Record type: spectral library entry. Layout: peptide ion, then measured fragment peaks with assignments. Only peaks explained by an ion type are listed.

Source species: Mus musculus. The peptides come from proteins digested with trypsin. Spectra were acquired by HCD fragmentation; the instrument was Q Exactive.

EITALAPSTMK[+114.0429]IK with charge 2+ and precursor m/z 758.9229
-----
'129.1019': 222 (y1-H2O)
'145.0972': 150 (int TA-CO)
'147.1124': 140 (y1)
'157.1325': 140 (int AL-CO)
'173.0920': 959 (int TA)
'185.1278': 426 (int AL)
'215.1384': 2229 (a2)
'225.1228': 447 (b2-H2O)
'243.1335': 1235 (b2)
'268.1641': 442 (int ITA-H2O)
'286.1759': 1376 (int ITA)
'326.1703': 1678 (b3-H2O)
'344.1817': 732 (b3)
'356.2282': 136 (int K[+114.0429]I)
'357.2116': 561 (int TALA)
'387.2230': 141 (a4)
'397.2076': 3037 (b4-H2O)
'415.2181': 1841 (b4)
'459.7579': 831 (y7++)
'500.3067': 403 (a5)
'502.3332': 565 (y3)
'510.2942': 734 (b5-H2O)
'528.3018': 994 (b5)
'581.3237': 393 (b6-H2O)
'599.3393': 213 (b6)
'633.3685': 228 (y4)
'659.3177': 1132 (int PSTMK[+114.0429])
'734.4188': 409 (y5)
'772.4023': 947 (int PSTMK[+114.0429]I)
'900.4902': 213 (y7-H2O)
'918.5049': 10000 (y7)
'989.5411': 4253 (y8)
'1102.6284': 1451 (y9)
'1173.6647': 764 (y10)
-----
Confidence in the match: 98%

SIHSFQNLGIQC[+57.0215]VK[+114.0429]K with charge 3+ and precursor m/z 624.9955
-----
'129.1018': 1802 (y1-H2O)
'147.1124': 1296 (y1)
'173.1278': 1712 (a2)
'338.1801': 1706 (b3)
'380.1955': 1100 (y5-NH3++)
'389.2509': 7650 (y2)
'399.1814': 4332 (b7-NH3++)
'407.6941': 1645 (b7++)
'488.3195': 4034 (y3)
'492.7458': 1244 (b9++)
'572.2823': 1157 (b5)
'648.3453': 6366 (y4)
'700.3425': 3721 (b6)
'759.3812': 7130 (y5-NH3)
'776.4108': 7554 (y5)
'814.3854': 7867 (b7)
'889.4906': 1890 (y6)
'946.5123': 10000 (y7)
'984.4829': 8684 (b9)
-----
Confidence in the match: 98%

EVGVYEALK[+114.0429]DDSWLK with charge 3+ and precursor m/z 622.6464
-----
'129.1022': 8730 (y1-H2O)
'130.0860': 2063 (y1-NH3)
'136.0757': 6626 (immonium Y)
'147.1124': 2510 (y1)
'159.0913': 873 (immonium W)
'201.1232': 10000 (a2)
'203.0660': 797 (int DS)
'211.1071': 2803 (b2-H2O)
'229.1171': 851 (b2)
'260.1961': 1860 (y2)
'265.1168': 3220 (int YE-CO)
'268.1283': 590 (b3-H2O)
'293.1126': 4700 (int YE)
'320.1592': 833 (int GVY)
'364.1492': 3782 (int YEA)
'367.1962': 2822 (b4-H2O)
'427.2667': 551 (int ALK[+114.0429])
'503.2523': 2542 (y7++)
'533.3069': 2407 (y4)
'559.7973': 882 (y8++)
'595.3082': 1103 (y9++)
'648.3344': 1060 (y5)
'650.8279': 739 (y10-H2O++)
'741.3637': 3521 (y11++)
'763.3615': 4944 (y6)
'1005.5022': 4919 (y7)
'1118.5803': 3147 (y8)
'1189.6155': 3613 (y9)
'1318.6565': 910 (y10)
-----
Confidence in the match: 99%

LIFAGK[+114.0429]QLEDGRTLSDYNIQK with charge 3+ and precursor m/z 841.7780
-----
'191.1172': 868 (int FA-CO)
'199.1799': 10000 (a2)
'219.1123': 767 (int FA)
'227.1746': 6851 (b2)
'233.1640': 409 (int IF-CO)
'242.1492': 367 (int QL)
'257.1599': 1109 (y2-H2O)
'258.1435': 1748 (y2-NH3)
'261.1588': 443 (int IF)
'275.1705': 1855 (y2)
'300.1657': 349 (int GK[+114.0429])
'332.1961': 446 (int IFA)
'371.2016': 658 (int K[+114.0429]Q)
'374.2426': 2083 (b3)
'388.2549': 693 (y3)
'445.2795': 449 (b4)
'502.2979': 572 (b5)
'518.2717': 826 (int FAGK[+114.0429])
'647.8394': 2588 (y11++)
'665.3605': 2041 (y5)
'705.3533': 844 (y12++)
'717.3633': 955 (y18+++)
'744.4448': 342 (b6)
'766.3874': 4343 (y19+++)
'769.8737': 1149 (y13++)
'826.4152': 1711 (y14++)
'867.4200': 698 (y7)
'881.4435': 441 (y15-H2O++)
'881.9295': 1193 (y15-NH3++)
'890.4453': 2646 (y15++)
'1011.5146': 1542 (b17++)
'1031.5154': 627 (y17-NH3++)
'1040.0253': 6382 (y17++)
'1067.0312': 439 (y18-NH3++)
'1068.5326': 638 (b18++)
'1075.5435': 5679 (y18++)
'1081.5490': 334 (y9)
'1140.0746': 434 (y19-H2O++)
'1140.5648': 831 (y19-NH3++)
'1149.0769': 8311 (y19++)
'1205.6224': 346 (y20++)
'1294.6703': 884 (y11)
-----
Confidence in the match: 99%

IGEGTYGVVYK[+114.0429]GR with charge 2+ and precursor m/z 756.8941
-----
'136.0757': 1632 (immonium Y)
'159.0766': 505 (int GT)
'171.1123': 2031 (b2)
'175.1197': 509 (y1)
'187.0708': 758 (int GE)
'232.1407': 2000 (y2)
'244.0925': 2427 (int GEG)
'300.1570': 670 (b3)
'345.1386': 457 (int GEGT)
'440.2135': 466 (b5-H2O)
'474.2777': 1331 (y3)
'603.2692': 487 (b6-H2O)
'607.3130': 637 (y10++)
'637.3411': 4363 (y4)
'736.4103': 6616 (y5)
'747.8882': 634 (prec-H2O++)
'835.4763': 2605 (y6)
'892.4991': 10000 (y7)
'1055.5647': 6709 (y8)
'1156.5933': 1569 (y9)
'1213.6450': 3027 (y10)
-----
Confidence in the match: 99%